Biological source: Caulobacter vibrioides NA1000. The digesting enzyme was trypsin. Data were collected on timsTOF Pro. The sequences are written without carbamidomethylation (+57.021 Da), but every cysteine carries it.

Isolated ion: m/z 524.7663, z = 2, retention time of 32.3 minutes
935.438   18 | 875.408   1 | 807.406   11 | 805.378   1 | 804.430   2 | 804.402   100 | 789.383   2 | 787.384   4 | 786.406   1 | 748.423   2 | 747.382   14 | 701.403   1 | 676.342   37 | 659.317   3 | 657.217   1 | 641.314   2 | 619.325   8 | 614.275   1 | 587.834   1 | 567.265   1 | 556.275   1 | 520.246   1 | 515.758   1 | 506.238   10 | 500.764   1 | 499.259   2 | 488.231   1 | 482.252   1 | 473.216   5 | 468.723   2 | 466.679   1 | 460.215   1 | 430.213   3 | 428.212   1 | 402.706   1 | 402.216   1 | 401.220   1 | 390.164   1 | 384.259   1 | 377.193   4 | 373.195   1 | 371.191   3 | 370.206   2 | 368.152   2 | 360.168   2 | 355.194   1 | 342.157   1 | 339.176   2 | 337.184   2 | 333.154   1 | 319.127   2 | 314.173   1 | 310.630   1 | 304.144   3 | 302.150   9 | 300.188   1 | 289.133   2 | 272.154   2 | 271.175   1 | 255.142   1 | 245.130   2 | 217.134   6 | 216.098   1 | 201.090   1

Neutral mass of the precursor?
1047.518 Da [(m/z − 1.00728) × 2].

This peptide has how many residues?
10 residues.

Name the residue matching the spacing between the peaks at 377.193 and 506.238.
Between the peaks lies a gap of 129.045, matching glutamate (E), for which the residue mass is 129.043.

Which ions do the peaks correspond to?
377.193 = y3 | 506.238 = y4 | 619.325 = y5 | 676.342 = y6 | 747.382 = y7 | 804.402 = y8 | 402.706 = y8^2 | 935.438 = y9 | 245.130 = b2 | 302.150 = b3 | 373.195 = b4 | 430.213 = b5 | 289.133 = y2-17 | 360.168 = y3-17 | 488.231 = y4-18 | 659.317 = y6-17 | 786.406 = y8-18 | 787.384 = y8-17 | 217.134 = a2 | 402.216 = a5 | 515.758 = parent-18^2 | 314.173 = int. LEA | 371.191 = int. AGLE

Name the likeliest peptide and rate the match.
LMGAGLEAMR - 0.99

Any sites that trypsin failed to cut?
No site was missed.

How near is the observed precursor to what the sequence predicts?
The theoretical value, m/z 524.7675, yields a relative error of -2.4 ppm.

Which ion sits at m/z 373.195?
The m/z 373.195 peak is b4, meaning the first 4 residues (LMGA), charge 1+.